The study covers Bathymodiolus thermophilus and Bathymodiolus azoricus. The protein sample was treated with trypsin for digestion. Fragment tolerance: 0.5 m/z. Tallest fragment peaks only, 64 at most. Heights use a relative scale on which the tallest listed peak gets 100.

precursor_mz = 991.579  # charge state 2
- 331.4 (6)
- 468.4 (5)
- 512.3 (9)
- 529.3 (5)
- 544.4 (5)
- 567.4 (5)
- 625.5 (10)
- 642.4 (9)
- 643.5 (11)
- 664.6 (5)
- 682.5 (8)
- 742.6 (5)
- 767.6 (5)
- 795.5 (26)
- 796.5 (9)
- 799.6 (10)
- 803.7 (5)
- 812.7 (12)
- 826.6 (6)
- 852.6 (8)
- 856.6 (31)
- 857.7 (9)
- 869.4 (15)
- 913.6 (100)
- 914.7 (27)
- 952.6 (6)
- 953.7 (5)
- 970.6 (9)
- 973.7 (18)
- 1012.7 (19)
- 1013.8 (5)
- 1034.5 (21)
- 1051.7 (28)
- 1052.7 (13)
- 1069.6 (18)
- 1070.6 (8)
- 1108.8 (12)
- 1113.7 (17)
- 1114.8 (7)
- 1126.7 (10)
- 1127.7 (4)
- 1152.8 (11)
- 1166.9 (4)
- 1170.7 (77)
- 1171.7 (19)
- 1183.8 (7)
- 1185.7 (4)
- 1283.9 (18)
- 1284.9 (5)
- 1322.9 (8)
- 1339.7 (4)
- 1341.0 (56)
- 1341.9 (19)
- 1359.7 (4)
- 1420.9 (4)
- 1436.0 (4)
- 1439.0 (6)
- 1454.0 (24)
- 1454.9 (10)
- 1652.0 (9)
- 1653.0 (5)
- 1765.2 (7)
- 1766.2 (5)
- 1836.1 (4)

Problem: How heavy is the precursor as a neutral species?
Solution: Applying (m/z − 1.00728) × 2 yields 1981.143 Da.

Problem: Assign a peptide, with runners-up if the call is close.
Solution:
1. MNIGILGLGTVGGGVVNVLAK 99%

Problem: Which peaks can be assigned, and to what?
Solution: [(331.4, "y3+"), (512.3, "b5-NH3+"), (529.3, "b5+"), (544.4, "y5+"), (625.5, "y6-H2O+ or b6-NH3+"), (642.4, "b6+"), (643.5, "y6+"), (682.5, "b7-NH3+"), (742.6, "y7+"), (795.5, "b8-NH3+"), (796.5, "b8-NH3+ isotope"), (799.6, "y8+"), (803.7, "y18-H2O++"), (812.7, "b8+ or y18++"), (852.6, "b9-NH3+"), (856.6, "y9+"), (857.7, "y9+ isotope"), (869.4, "y19++ or b9+"), (913.6, "y10+"), (914.7, "y10+ isotope"), (952.6, "b10-H2O+"), (970.6, "b10+"), (1012.7, "y11+"), (1013.8, "y11+ isotope"), (1051.7, "b11-H2O+"), (1069.6, "b11+"), (1070.6, "b11+ isotope"), (1113.7, "y12+"), (1114.8, "y12+ isotope"), (1126.7, "b12+"), (1127.7, "b12+ isotope"), (1152.8, "y13-H2O+"), (1170.7, "y13+"), (1171.7, "y13+ isotope"), (1183.8, "b13+"), (1283.9, "y14+"), (1284.9, "y14+ isotope"), (1322.9, "y15-H2O+ or b15-NH3+"), (1339.7, "b15+"), (1341.0, "y15+"), (1341.9, "y15+ isotope"), (1420.9, "b16-H2O+"), (1436.0, "y16-H2O+"), (1439.0, "b16+"), (1454.0, "y16+"), (1454.9, "y16+ isotope"), (1652.0, "b18+"), (1653.0, "b18+ isotope"), (1765.2, "b19+"), (1766.2, "b19+ isotope"), (1836.1, "b20+")]

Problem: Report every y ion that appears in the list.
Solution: y3, y5, y6, y7, y8, y9, y10, y11, y12, y13, y14, y15 and y16.